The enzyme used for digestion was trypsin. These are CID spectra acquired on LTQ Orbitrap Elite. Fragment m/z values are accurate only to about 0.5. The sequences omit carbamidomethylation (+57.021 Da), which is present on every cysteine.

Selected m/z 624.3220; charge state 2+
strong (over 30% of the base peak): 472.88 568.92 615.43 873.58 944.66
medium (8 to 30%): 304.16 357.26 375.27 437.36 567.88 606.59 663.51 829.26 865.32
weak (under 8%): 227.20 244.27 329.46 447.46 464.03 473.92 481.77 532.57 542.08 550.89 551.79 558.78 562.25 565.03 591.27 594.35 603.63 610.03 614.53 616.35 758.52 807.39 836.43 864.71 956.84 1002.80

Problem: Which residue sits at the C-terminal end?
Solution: Arginine (R).

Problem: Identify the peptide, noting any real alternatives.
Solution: LW[Trp->Kynurenin]APITDSNAR (probable, 90%)

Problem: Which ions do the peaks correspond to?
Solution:
304.16 → b2
357.26 → b3-H2O
375.27 → b3
437.36 → y8²⁺
447.46 → y4
472.88 → y9²⁺
562.25 → y5
567.88 → y10²⁺
615.43 → precursor-H2O²⁺
663.51 → y6
758.52 → y7-H2O
873.58 → y8
944.66 → y9

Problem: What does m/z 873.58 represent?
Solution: m/z 873.58 corresponds to y8, i.e. the last 8 residues (PITDSNAR), charge 1+.

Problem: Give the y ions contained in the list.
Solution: y4, y5, y6, y8, y9 and y10.